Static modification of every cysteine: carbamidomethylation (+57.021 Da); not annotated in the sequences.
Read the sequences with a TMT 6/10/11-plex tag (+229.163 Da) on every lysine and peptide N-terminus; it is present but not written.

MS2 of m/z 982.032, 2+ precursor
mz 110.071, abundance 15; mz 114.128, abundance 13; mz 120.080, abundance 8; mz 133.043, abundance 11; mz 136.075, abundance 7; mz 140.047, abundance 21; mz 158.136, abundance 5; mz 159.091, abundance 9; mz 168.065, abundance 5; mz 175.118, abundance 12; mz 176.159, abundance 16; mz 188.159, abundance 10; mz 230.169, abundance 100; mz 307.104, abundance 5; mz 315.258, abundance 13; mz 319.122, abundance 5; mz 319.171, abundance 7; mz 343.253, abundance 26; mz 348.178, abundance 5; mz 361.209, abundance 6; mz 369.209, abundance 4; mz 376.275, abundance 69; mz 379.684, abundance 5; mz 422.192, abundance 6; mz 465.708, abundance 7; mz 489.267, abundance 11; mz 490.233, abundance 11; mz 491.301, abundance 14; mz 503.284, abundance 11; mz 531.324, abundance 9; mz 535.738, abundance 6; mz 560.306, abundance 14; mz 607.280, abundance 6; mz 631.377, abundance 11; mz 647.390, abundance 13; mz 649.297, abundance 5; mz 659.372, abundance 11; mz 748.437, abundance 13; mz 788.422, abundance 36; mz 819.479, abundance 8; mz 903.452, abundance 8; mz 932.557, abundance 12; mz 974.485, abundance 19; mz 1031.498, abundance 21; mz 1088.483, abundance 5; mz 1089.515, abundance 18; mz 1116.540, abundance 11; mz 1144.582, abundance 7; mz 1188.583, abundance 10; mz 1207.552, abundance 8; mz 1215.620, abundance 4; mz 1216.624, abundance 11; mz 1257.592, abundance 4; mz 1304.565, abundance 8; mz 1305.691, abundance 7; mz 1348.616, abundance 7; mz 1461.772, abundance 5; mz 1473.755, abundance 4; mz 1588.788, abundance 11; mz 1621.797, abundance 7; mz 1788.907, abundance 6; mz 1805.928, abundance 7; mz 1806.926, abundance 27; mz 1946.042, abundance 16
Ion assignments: 376.28 = y1 +K, 491.30 = y2 +D, 647.39 = y4 +GV, 748.44 = y5 +T, 819.48 = y6 +A, 932.56 = y7 +L, 343.25 = b1 +L, 503.28 = b2 +C, 560.31 = b3 +G, 659.37 = b4 +V, 788.42 = b5 +E, 1031.50 = b7 +QD, 1144.58 = b8 +L, 1215.62 = b9 +A, 315.26 = a1, 631.38 = a4, 133.04 = imm. C(cam), 230.17 = intact tag
Matches: {"LCGVEQDLATGVDK": 0.99}
PTMs: only the fixed ones
Molecular formula: C78[13C]8H145N19[15N]2O28S
Matched intensity: 48%
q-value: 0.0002
Organism: Nematostella vectensis
Observed mass: 1962.049 Da
Order not shown by the fragments: Q6-D7, G11-V12

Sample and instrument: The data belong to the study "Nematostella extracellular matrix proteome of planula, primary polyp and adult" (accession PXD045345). Source species: Nematostella vectensis. The enzyme used for digestion was trypsin. Spectra from Q Exactive.